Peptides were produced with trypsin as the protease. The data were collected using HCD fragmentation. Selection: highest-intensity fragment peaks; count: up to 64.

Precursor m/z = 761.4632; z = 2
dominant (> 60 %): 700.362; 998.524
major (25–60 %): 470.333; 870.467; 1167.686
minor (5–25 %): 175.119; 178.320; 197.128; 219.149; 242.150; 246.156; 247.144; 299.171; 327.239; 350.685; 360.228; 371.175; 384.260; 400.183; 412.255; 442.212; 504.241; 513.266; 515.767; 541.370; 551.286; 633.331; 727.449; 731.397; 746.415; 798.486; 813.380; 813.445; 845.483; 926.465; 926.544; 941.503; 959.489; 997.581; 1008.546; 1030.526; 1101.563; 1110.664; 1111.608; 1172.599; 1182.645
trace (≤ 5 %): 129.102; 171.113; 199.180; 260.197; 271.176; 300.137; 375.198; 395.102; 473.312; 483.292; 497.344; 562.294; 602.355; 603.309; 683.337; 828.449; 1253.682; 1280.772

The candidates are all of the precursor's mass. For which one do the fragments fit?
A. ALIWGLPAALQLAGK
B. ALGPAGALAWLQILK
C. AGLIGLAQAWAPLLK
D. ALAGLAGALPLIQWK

Result: C, AGLIGLAQAWAPLLK.

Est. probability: 99%
Fragment ions:
y2 260.197
y4 470.333
y5 541.370
y6 727.449
y7 798.486
y8 926.544
y9 997.581
y10 1110.664
y11 1167.686
y12 1280.772
b3 242.150
b5 412.255
y1-H2O 129.102
a5 384.260